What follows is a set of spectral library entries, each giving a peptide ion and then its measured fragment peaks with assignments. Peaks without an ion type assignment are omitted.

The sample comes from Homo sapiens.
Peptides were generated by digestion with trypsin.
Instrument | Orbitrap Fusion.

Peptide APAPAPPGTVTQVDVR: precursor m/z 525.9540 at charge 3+
- [274.189, 100] [y(2)]
- [717.394, 68] [y(6)]
- [169.097, 41] [b(2)]
- [616.350, 39] [y(5)]
- [742.397, 38] [b(9)-H2O]
- [575.820, 26] [y(11)-H2O++]
- [175.119, 25] [y(1)]
- [488.286, 25] [y(4)]
- [240.135, 25] [b(3)]
- [389.219, 23] [y(3)]
- [141.103, 20] [a(2)]
- [760.400, 18] [b(9)]
- [408.226, 17] [b(5)]
- [816.463, 15] [y(7)]
Assignment confidence: 0.99

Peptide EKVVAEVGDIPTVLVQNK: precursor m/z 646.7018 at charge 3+
- [898.542, 100] [y(8)]
- [927.484, 79] [b(9)]
- [449.774, 74] [y(8)++]
- [801.486, 39] [y(7)]
- [700.436, 37] [y(6)]
- [601.371, 36] [y(5)]
- [129.102, 32] [y(1)-H2O]
- [488.285, 31] [y(4)]
- [228.134, 31] [int VQ]
- [372.190, 25] [y(3)-NH3]
- [171.113, 24] [int VA]
- [812.460, 23] [b(8)]
- [638.362, 23] [b(6)-H2O]
- [656.366, 23] [b(6)]
- [199.108, 22] [int PT]
- [389.216, 21] [y(3)]
- [261.157, 21] [y(2)]
- [272.124, 20] [int VGD]
- [411.263, 20] [int IPTV]
- [456.283, 18] [b(4)]
- [240.135, 17] [b(2)-H2O]
- [357.214, 17] [b(3)]
- [147.113, 15] [y(1)]
- [880.528, 15] [y(8)-H2O]
- [229.119, 14] [int EV]
- [755.437, 13] [b(7)]
- [438.274, 13] [b(4)-H2O]
Assignment confidence: 0.99